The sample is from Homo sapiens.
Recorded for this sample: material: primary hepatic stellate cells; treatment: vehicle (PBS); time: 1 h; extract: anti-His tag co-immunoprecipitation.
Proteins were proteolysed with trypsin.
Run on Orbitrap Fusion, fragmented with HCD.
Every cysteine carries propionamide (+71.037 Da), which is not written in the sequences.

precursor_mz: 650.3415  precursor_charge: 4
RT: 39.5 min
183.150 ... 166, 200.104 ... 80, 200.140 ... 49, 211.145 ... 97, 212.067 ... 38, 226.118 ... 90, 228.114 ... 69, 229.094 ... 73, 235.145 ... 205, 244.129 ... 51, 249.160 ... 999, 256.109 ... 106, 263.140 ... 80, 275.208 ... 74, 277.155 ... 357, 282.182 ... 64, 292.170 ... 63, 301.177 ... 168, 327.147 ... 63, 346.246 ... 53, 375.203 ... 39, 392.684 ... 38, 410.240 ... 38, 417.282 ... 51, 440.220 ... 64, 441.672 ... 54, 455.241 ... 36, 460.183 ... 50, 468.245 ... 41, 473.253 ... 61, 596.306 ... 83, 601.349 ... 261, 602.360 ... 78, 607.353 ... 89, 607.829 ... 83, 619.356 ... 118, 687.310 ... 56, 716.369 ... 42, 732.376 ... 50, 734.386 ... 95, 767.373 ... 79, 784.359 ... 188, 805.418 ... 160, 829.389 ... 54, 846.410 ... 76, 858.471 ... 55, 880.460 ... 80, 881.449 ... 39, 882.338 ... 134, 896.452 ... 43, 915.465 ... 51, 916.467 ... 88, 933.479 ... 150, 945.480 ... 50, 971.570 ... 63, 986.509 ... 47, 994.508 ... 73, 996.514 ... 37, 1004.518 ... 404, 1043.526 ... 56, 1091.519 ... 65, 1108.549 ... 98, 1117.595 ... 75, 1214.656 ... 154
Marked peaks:
275.208: y2 +KK
346.246: y3 +A
417.282: y4 +A
619.356: y5 +W(ox)
734.386: y6 +D
805.418: y7 +A
933.479: y8 +Q
1004.518: y9 +A
1117.595: y10 +L
1214.656: y11 +P
607.829: y11++
277.155: b2 +YL
440.220: b3 +Y
896.452: b7
1043.526: b8 +F
716.369: y6-H2O
915.465: y8-H2O
986.509: y9-H2O
732.376: b12-H2O++
249.160: a2
183.150: internal PL-CO
200.104: internal AQ
200.140: internal AK
211.145: internal PL
229.094: internal NN
235.145: internal YV-CO
244.129: internal DK
263.140: internal YV
282.182: internal PLA
375.203: internal NFI
410.240: internal PLAQ
460.183: internal ADW(ox)A
473.253: internal W(ox)AAK
596.306: internal PLAQAD
ID: YLYVDKNFINNPLAQADW(ox)AAKK 0.90
Modifications: oxidation on W18 | Molecular formula: C121H180N30O34 | Mass error: +3.5 ppm | Backbone bonds with an ion: 14 of 21 | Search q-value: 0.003 | Source protein: Myosin-9 (MYH9, P35579) | Protein positions: 9-30 | Organism: Homo sapiens